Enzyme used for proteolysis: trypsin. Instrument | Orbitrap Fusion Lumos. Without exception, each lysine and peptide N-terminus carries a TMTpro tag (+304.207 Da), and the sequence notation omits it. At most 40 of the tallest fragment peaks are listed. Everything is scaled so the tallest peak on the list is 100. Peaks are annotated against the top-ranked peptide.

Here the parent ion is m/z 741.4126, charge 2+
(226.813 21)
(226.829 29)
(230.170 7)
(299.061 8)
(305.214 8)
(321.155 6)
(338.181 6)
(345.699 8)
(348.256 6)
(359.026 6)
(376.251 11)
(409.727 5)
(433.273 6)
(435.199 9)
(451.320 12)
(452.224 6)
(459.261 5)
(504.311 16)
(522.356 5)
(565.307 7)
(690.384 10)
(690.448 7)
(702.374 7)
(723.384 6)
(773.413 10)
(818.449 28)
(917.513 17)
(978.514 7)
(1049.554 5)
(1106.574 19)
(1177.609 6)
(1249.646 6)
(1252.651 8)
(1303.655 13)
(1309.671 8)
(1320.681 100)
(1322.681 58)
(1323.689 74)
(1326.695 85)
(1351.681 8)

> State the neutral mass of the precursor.
Subtract 1.00728 from the m/z and multiply the result by 2: 1480.811 Da.

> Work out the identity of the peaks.
338.181 = y2, 452.224 = y3, 565.307 = y4, 978.514 = y7, 1049.554 = y8, 1106.574 = y9, 376.251 = b1, 433.273 = b2, 504.311 = b3, 690.384 = b4, 818.449 = b5, 917.513 = b6, 321.155 = y2-NH3, 435.199 = y3-NH3, 348.256 = a1, 305.214 = intact tag

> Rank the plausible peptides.
AGAWQVINYR, 0.99

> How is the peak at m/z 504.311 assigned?
What appears at m/z 504.311 is b3, namely the first 3 residues (AGA), charge 1+.

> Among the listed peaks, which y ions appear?
y2, y3, y4, y7, y8 and y9.

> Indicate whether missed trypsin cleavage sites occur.
The peptide contains none.

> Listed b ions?
b1, b2, b3, b4, b5 and b6.